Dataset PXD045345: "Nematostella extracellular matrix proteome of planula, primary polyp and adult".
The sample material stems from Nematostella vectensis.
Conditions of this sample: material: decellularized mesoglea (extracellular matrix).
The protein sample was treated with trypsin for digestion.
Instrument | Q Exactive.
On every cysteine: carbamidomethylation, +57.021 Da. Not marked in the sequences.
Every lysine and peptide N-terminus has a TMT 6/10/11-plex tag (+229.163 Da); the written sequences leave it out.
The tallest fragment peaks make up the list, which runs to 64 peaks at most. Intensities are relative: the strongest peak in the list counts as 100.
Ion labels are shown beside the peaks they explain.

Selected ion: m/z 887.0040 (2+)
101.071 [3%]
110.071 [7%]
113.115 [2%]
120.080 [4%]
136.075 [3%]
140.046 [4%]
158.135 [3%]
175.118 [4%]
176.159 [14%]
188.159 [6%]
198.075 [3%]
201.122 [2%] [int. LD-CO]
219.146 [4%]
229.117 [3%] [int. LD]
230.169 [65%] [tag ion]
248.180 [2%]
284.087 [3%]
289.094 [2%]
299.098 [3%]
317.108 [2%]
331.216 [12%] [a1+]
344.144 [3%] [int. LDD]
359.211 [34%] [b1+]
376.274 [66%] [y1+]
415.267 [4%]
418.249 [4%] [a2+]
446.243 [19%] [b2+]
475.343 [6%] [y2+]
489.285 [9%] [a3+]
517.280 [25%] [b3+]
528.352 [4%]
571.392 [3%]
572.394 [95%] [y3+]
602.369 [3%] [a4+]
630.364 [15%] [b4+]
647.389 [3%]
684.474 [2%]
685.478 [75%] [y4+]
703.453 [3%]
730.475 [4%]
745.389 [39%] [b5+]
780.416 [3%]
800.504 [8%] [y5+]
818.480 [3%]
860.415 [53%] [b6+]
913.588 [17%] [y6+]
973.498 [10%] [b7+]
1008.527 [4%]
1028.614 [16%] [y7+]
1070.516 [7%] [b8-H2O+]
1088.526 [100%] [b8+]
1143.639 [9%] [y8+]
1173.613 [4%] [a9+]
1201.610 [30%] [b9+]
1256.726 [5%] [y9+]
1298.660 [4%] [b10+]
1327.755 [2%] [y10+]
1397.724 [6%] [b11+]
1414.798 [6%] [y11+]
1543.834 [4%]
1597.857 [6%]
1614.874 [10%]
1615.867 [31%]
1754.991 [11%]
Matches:
1. ESALDDLDLPVK (confidence 0.99)
Theoretical neutral mass: 1771.9973 Da
Bonds covered: 11 of 11
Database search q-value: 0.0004
Source protein: Tudor domain-containing protein (NEMVEDRAFT_v1g246510, A7SP53)
Protein positions: 45-56
Organism: Nematostella vectensis
Measured neutral mass: 1771.993 Da